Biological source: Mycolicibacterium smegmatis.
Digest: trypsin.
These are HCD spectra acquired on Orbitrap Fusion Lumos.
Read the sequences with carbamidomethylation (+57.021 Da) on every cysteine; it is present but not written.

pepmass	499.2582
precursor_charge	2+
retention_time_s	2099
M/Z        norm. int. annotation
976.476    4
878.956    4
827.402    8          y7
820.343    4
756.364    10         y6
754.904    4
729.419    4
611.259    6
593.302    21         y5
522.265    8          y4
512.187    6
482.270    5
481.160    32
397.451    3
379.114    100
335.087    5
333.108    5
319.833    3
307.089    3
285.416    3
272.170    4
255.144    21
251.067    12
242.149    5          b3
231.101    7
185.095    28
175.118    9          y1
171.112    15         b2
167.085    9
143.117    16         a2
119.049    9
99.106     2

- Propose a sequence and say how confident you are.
  GLAYAAFER, very strong, 99%

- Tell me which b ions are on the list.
  b2 and b3.